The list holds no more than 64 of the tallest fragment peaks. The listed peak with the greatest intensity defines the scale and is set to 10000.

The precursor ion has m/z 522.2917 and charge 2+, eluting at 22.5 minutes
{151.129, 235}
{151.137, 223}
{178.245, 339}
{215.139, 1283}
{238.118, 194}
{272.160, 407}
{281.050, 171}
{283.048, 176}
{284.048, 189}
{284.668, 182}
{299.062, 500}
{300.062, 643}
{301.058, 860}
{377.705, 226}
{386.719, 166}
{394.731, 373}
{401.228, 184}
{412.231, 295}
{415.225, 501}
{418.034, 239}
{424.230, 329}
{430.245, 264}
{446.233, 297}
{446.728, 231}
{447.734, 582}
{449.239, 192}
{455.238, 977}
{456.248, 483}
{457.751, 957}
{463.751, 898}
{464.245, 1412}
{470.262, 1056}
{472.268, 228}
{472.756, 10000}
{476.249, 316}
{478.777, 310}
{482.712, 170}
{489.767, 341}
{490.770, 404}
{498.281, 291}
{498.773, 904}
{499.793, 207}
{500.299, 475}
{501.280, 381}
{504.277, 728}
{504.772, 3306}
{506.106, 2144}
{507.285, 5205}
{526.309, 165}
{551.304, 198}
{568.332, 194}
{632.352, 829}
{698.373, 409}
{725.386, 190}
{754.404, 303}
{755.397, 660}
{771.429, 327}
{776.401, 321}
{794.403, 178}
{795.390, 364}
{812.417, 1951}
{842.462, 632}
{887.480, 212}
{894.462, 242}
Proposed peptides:
#1 SPARRFGGPV	secure, 99%
Theoretical neutral mass: 1042.5672 Da | Explained intensity: 27% | Cleavages seen: 8 of 9 | Protein: ELAV-like protein 1 (ELAVL1, Q15717) | Taxon: Homo sapiens | Observed mass: 1042.569 Da
Marked peaks: 215.14 -> y_2 | 272.16 -> y_3 | 476.25 -> y_5 | 632.35 -> y_6 | 394.73 -> y_7^2+ | 430.25 -> y_8^2+ | 478.78 -> y_9^2+ | 412.23 -> b_4 | 568.33 -> b_5 | 284.67 -> b_5^2+ | 386.72 -> b_7^2+ | 415.23 -> b_8^2+ | 463.75 -> b_9^2+ | 771.43 -> y_7-NH3 | 842.46 -> y_8-NH3 | 470.26 -> y_9-NH3^2+ | 238.12 -> b_3-H2O | 551.30 -> b_5-NH3 | 698.37 -> b_6-NH3 | 754.40 -> b_7-H2O | 755.40 -> b_7-NH3 | 377.71 -> b_7-H2O^2+ | 812.42 -> b_8-NH3 | 455.24 -> b_9-NH3^2+

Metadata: The sample under study is from Homo sapiens. Experimental condition: material: CD34-enriched hematopoietic progenitor cells from mobilized blood; clinical group: benign (no hematological malignancy); extract: HLA class I peptides (W6/32 immunoaffinity); method: nano-LC-MS/MS, Orbitrap Fusion Lumos, CID, positive. Sample preparation did not include digestion with a protease. The peptide ions were fragmented by CID.